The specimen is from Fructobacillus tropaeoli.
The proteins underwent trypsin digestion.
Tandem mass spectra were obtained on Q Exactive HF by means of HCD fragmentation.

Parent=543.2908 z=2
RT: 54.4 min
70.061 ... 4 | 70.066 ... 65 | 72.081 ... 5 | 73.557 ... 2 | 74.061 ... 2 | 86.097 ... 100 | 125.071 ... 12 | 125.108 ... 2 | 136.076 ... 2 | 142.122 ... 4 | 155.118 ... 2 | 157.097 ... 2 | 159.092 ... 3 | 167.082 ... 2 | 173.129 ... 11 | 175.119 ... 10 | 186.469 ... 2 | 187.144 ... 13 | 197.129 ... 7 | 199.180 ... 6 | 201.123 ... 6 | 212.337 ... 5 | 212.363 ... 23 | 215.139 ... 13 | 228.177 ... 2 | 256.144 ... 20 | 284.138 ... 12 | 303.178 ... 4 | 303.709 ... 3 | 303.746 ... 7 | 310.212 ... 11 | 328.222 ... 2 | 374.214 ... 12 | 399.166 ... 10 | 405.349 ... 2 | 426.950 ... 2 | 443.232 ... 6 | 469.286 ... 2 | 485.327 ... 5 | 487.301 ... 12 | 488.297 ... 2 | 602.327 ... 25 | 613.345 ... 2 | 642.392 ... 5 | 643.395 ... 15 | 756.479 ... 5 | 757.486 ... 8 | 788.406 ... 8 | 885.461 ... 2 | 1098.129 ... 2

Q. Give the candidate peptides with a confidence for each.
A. LSPWDLAAGR
Posterior probability: 99%
Close rivals: -

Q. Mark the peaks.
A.
70.066 Imm-P
86.097 Imm-L/I
159.092 Imm-W
173.129 a(2)+
175.119 y(1)+
201.123 b(2)+
256.144 internal-PW-CO
284.138 internal-PW
303.178 y(3)+
374.214 y(4)+
399.166 internal-PWD
443.232 y(8)++
487.301 y(5)+
602.327 y(6)+
788.406 y(7)+
885.461 y(8)+